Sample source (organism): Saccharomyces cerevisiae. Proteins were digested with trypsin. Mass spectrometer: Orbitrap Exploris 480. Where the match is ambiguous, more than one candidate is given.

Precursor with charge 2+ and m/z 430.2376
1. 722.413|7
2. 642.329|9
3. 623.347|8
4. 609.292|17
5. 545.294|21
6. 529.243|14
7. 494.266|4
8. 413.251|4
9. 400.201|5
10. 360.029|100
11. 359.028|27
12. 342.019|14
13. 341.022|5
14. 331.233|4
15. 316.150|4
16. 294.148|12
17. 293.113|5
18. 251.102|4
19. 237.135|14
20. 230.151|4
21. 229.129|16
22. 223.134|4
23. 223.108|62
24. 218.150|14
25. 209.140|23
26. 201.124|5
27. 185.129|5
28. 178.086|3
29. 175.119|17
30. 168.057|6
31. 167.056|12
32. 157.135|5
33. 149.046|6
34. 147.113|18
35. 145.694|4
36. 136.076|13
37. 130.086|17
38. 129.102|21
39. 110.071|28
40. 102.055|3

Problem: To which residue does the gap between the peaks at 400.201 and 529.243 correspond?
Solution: The residue matching the gap of 129.042 is glutamate (E), residue mass 129.043.

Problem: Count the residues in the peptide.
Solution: It has 7 residues.

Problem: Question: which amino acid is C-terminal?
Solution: Lysine, i.e. K.

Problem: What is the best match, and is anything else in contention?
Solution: HVYEIAK
Posterior probability: 0.99

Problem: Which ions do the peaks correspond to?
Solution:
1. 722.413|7 y6
2. 642.329|9 b5
3. 623.347|8 y5
4. 609.292|17 n/a
5. 545.294|21 n/a
6. 529.243|14 b4
7. 494.266|4 n/a
8. 413.251|4 n/a
9. 400.201|5 b3
10. 360.029|100 n/a
11. 359.028|27 n/a
12. 342.019|14 n/a
13. 341.022|5 n/a
14. 331.233|4 y3
15. 316.150|4 n/a
16. 294.148|12 n/a
17. 293.113|5 n/a
18. 251.102|4 n/a
19. 237.135|14 b2
20. 230.151|4 n/a
21. 229.129|16 n/a
22. 223.134|4 n/a
23. 223.108|62 n/a
24. 218.150|14 y2
25. 209.140|23 a2
26. 201.124|5 y2-NH3
27. 185.129|5 n/a
28. 178.086|3 n/a
29. 175.119|17 n/a
30. 168.057|6 n/a
31. 167.056|12 n/a
32. 157.135|5 n/a
33. 149.046|6 n/a
34. 147.113|18 y1
35. 145.694|4 n/a
36. 136.076|13 imm. Y
37. 130.086|17 y1-NH3
38. 129.102|21 y1-H2O
39. 110.071|28 imm. H
40. 102.055|3 imm. E

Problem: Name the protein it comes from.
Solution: Large ribosomal subunit protein uL11m (MRPL19, P53875), residues 119 to 125.